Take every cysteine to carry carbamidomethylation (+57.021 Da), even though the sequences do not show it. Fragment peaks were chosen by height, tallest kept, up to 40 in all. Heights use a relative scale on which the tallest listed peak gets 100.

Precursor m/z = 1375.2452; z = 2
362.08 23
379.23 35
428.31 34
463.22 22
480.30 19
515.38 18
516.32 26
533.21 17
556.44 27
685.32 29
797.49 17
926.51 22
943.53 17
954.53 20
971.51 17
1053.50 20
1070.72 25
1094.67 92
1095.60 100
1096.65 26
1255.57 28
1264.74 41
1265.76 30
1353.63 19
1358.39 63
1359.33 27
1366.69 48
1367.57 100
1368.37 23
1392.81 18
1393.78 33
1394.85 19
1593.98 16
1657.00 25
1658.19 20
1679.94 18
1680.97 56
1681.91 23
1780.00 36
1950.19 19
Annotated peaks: y4+ (428.31) | y5+ (556.44) | y7+ (797.49) | y8+ (926.51) | y10+ (1094.67) | y12+ (1264.74) | y13+ (1392.81) | y16+ (1679.94) | b3+ (379.23) | b4+ (480.30) | b9+ (971.51) | b10+ (1070.72) | b3-NH3+ (362.08) | b4-NH3+ (463.22) | b5-H2O+ (533.21) | b9-NH3+ (954.53) | b10-NH3+ (1053.50) | a9+ (943.53) | p-H2O++ (1366.69) | y12+ isotope (1265.76)
Top hit: QLHTAYSGLVSSLQGLPAELQQPVGR (confidence 0.90)
Precursor mass error: +7.3 ppm; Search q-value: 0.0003; Species: Homo sapiens; Measured neutral mass: 2748.476 Da; Stretches of unproven order: Q1-H3, A5-L9, S11-L13, G15-L16, P17-A18, L20-Q21, P23-R26

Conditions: Organism: Homo sapiens. Experimental condition: material: skeletal muscle biopsy; clinical group: healthy (no neuromuscular disorder); extract: whole tissue protein lysate, tryptic digest. The enzyme used for digestion was trypsin. Note that the data were acquired on Orbitrap Fusion Lumos with HCD fragmentation. Fragment masses are of low resolution, good to about 0.5 m/z.